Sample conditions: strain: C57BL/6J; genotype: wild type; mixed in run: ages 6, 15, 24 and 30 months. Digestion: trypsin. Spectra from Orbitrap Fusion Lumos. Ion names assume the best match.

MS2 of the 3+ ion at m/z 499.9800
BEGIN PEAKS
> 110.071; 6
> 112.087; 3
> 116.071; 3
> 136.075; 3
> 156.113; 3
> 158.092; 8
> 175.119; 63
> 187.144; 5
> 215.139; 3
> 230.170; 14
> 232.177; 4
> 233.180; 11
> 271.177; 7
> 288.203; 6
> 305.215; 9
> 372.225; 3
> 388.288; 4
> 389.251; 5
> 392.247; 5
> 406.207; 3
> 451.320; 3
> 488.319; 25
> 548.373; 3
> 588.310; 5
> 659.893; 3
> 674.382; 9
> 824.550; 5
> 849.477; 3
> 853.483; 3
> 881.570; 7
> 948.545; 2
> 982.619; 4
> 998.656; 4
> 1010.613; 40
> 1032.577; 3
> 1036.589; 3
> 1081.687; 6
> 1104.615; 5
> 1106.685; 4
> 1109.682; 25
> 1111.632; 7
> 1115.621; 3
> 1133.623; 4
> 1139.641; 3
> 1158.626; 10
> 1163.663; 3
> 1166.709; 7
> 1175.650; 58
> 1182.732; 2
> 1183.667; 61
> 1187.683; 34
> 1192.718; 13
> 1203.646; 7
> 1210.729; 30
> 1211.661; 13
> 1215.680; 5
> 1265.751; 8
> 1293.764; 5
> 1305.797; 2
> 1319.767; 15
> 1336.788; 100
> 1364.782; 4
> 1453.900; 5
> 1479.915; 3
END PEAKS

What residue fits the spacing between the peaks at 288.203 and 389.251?
Delta = 101.048; match: threonine (T) (residue mass 101.048).

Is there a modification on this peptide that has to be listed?
Yes. Mods: a TMTpro tag on the N-terminus and a TMTpro tag on K2.

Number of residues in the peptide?
Length: 8 residues.

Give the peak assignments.
175.119	y1
288.203	y2
389.251	y3
488.319	y4
674.382	y6
1106.685	y7
392.247	b1
824.550	b2
881.570	b3
1010.613	b4
1109.682	b5
1210.729	b6
158.092	y1-NH3
271.177	y2-NH3
372.225	y3-NH3
1192.718	b6-H2O
1305.797	b7-H2O
982.619	a4
1081.687	a5
1182.732	a6
112.087	imm(R-NH3)
305.215	whole tag

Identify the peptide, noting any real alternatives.
(+304.21)-SK(+304.21)GEVTLR (almost certain, 99%)